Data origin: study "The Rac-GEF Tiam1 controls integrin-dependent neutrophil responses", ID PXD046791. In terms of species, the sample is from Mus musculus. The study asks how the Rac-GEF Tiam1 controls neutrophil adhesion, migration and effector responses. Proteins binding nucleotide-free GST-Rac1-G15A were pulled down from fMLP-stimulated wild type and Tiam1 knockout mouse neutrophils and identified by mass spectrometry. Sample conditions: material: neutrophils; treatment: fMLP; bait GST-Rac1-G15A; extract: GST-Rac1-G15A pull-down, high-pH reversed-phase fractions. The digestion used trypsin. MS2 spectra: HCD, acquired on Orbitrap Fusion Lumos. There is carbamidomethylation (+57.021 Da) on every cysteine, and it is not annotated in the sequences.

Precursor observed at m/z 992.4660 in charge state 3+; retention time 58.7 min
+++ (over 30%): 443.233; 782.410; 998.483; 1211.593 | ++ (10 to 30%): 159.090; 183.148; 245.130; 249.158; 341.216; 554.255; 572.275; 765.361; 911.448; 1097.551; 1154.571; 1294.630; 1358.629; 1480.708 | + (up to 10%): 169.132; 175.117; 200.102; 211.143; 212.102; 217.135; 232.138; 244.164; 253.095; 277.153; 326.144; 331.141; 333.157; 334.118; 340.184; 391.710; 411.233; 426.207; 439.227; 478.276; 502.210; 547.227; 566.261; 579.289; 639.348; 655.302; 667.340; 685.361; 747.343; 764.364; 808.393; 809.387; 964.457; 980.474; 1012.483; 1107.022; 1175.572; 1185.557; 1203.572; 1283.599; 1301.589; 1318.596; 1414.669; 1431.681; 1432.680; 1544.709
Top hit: LMAQYGTPNNIDIWM(+15.99)GGVSEPLEPNGR
P(correct): 99%
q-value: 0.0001
Protein: Myeloperoxidase (Mpo, P11247)
Protein positions: 604-630
Precursor neutral mass: 2974.376 Da
Labelled peaks:
ion	m/z
y7	782.410
y4	443.233
y9	998.483
y12	1211.593
y8	911.448
int PNNID	554.255
W immonium	159.090
y5	572.275
y13	1358.629
b7	765.361
y11	1154.571
y13-CH4SO	1294.630
int PL-CO	183.148
y10	1097.551
y14-CH4SO	1480.708
b2	245.130
y14	1544.709
int PNNI	439.227
y4-NH3	426.207
b7-H2O	747.343
int PL	211.143
b13 iso1	1432.680
b12	1318.596
b13	1431.681
a2	217.135
int EPL	340.184
y7(2+)	391.710
int PNN	326.144
int PN	212.102
y9-H2O	980.474
b11-H2O	1185.557
b13-NH3	1414.669
int MAQ	331.141
int PNNIDI	667.340
y6	685.361
y2	232.138
y1	175.117
int WM(+15.99)	334.118
b11	1203.572
a11	1175.572
int AQ	200.102